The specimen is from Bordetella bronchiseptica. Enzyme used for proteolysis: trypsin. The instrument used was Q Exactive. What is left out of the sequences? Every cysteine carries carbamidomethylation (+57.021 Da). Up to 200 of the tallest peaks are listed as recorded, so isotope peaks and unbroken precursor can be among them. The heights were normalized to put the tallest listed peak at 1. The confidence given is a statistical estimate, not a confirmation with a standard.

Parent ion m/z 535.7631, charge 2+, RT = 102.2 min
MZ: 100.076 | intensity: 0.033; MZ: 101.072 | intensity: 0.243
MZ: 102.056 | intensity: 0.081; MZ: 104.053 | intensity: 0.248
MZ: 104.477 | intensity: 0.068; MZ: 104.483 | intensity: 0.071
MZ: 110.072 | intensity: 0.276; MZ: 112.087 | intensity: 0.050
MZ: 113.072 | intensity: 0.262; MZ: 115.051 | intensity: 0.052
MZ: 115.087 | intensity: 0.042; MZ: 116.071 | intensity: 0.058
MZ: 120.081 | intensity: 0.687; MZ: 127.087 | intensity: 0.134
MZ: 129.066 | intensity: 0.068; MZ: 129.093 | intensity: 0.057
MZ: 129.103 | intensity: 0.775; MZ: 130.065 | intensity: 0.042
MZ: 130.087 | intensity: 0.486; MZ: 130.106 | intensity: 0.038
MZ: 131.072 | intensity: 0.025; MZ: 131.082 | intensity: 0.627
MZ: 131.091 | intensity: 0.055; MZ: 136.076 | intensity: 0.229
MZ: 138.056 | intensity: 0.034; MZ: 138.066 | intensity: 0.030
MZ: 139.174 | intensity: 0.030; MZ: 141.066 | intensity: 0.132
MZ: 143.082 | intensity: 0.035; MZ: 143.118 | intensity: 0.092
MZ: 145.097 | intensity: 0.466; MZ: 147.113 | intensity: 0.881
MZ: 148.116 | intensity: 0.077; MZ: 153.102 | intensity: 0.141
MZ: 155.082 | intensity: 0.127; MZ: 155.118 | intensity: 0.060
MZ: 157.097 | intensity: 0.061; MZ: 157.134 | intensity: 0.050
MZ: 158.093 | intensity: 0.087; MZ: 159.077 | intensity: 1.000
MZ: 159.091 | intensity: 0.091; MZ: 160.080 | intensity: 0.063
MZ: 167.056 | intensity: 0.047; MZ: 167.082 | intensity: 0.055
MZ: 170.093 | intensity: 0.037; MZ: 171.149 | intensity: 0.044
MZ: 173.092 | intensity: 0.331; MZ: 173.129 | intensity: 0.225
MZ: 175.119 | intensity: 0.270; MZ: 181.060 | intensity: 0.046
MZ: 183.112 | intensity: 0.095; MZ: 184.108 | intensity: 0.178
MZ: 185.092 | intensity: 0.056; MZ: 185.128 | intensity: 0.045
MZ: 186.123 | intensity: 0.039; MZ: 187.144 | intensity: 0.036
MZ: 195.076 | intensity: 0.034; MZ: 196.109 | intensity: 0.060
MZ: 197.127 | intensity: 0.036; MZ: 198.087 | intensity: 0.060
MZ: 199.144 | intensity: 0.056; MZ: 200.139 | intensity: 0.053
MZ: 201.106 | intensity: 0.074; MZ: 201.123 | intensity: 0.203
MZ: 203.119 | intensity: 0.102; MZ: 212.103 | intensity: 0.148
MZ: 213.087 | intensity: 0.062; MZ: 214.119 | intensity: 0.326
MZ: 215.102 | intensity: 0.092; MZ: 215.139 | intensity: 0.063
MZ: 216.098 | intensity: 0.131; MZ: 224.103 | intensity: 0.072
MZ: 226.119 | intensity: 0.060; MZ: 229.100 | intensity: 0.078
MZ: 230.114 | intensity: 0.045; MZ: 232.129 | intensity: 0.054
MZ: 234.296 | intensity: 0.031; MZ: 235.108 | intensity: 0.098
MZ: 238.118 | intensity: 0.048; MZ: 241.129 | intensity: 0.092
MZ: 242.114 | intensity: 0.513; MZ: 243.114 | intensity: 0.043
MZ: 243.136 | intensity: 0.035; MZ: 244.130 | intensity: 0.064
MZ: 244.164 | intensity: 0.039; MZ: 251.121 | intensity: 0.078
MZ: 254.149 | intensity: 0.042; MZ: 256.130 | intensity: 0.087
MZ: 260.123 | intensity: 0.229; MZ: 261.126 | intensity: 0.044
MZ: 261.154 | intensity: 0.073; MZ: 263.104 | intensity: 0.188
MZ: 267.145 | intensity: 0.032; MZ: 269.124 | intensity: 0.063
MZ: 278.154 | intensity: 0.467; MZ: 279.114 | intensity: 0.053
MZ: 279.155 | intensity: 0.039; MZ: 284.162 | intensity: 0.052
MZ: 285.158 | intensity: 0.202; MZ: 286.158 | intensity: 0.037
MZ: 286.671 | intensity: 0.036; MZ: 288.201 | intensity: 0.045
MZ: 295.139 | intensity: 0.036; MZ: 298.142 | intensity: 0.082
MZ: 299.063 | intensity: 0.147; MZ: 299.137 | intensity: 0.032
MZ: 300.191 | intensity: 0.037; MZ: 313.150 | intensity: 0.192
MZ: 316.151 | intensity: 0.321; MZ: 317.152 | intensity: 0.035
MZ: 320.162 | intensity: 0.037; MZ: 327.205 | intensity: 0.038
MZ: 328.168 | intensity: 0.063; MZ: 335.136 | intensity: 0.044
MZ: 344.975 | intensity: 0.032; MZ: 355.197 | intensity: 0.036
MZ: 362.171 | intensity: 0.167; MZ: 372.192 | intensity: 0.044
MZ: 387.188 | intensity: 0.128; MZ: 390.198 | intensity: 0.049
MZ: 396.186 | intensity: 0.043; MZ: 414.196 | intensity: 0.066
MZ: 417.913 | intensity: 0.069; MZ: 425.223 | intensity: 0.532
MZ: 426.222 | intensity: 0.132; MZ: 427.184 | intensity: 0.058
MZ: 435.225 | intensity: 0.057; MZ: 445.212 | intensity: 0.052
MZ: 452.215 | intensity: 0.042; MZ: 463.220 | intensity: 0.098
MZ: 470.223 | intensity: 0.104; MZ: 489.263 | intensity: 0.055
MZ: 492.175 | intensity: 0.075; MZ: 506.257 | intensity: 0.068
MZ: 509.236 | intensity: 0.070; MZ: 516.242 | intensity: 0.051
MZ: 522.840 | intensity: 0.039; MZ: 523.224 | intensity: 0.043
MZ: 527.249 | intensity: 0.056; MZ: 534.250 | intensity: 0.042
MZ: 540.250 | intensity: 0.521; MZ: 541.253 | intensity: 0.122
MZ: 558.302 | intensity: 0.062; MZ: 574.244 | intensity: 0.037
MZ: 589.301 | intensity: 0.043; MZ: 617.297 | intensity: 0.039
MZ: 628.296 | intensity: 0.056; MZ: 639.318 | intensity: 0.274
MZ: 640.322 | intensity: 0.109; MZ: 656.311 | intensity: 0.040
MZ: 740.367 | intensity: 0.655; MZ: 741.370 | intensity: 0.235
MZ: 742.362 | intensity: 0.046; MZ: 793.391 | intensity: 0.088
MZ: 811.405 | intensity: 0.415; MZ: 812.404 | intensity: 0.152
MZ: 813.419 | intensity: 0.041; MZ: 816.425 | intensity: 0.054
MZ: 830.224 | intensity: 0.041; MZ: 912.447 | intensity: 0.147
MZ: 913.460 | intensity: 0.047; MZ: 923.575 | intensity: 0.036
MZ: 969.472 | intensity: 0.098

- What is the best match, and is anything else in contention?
  TGTATVDFMK
How sure: secure, 99%

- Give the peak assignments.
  {"147.113": "y1", "278.154": "y2", "425.223": "y3", "540.250": "y4", "639.318": "y5", "320.162": "y5^2+", "740.367": "y6", "811.405": "y7", "912.447": "y8", "969.472": "y9", "159.077": "b2", "260.123": "b3", "129.103": "y1-H2O", "130.087": "y1-NH3", "523.224": "y4-NH3", "362.171": "y6-NH3^2+", "793.391": "y7-H2O", "141.066": "b2-H2O", "242.114": "b3-H2O", "313.150": "b4-H2O", "414.196": "b5-H2O", "628.296": "b7-H2O", "131.082": "a2", "232.129": "a3", "527.249": "precursor-NH3^2+", "145.097": "int TA-CO", "155.082": "int TA-H2O", "173.092": "int TA", "173.129": "int TV-CO", "183.112": "int TV-H2O", "201.123": "int TV", "212.103": "int GTA-H2O", "215.102": "int VD", "230.114": "int GTA", "235.108": "int DF-CO", "251.121": "int FM-CO", "263.104": "int DF", "279.114": "int FM", "298.142": "int TVD-H2O", "316.151": "int TVD", "387.188": "int ATVD", "463.220": "int TVDF", "104.053": "immonium M", "120.081": "immonium F", "130.106": "y1-H2O isotope", "148.116": "y1 isotope", "160.080": "b2 isotope", "261.126": "b3 isotope", "279.155": "y2 isotope", "317.152": "int TVD isotope", "426.222": "y3 isotope", "541.253": "y4 isotope", "640.322": "y5 isotope", "741.370": "y6 isotope", "812.404": "y7 isotope"}

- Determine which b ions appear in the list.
  b2 and b3.

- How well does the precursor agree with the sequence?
  Referenced to the computed m/z of 535.7630, the error is +0.2 ppm.

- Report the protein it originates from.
  Glutamine ABC transporter, substrate-binding protein (glnH, A0ABR4RJG4), residues 142 to 151.